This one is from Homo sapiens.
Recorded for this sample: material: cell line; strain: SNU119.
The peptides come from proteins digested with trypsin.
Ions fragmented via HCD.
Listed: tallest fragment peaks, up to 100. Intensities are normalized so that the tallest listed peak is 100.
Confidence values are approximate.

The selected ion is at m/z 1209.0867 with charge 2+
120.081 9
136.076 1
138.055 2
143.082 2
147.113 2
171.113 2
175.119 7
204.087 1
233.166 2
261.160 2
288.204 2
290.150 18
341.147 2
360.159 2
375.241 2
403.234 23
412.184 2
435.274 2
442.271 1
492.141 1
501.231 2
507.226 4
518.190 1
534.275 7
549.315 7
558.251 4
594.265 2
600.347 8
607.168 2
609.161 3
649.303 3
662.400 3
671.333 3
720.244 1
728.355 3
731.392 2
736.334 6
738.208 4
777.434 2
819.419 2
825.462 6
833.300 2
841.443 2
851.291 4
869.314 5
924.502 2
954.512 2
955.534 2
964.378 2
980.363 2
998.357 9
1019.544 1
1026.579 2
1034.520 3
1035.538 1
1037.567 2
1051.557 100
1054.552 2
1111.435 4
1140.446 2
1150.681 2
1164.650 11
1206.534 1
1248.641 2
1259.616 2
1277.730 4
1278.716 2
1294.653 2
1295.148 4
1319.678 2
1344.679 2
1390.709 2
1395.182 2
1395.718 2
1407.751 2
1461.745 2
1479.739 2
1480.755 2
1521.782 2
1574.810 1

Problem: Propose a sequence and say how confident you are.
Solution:
1. [Carbamyl]-VFIMDSC[Carbamidomethyl]DELIPEYLNFIR: confident, 99%

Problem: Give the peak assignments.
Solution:
- immonium F, 120.081
- immonium Y, 136.076
- b1, 143.082
- y1, 175.119
- int. FI-CO, 233.166
- int. FI, 261.160
- y2, 288.204
- b2, 290.150
- int. IMD, 360.159
- a3, 375.241
- b3, 403.234
- y3, 435.274
- int. SC[Carbamidomethyl]DE, 492.141
- int. FIMD, 507.226
- int. C[Carbamidomethyl]DEL, 518.190
- b4, 534.275
- y4, 549.315
- b5, 649.303
- y5, 662.400
- b6, 736.334
- y6, 825.462
- y7, 954.512
- y8-NH3, 1034.520
- y8, 1051.557
- b9, 1140.446
- y9, 1164.650
- y10, 1277.730
- y12, 1521.782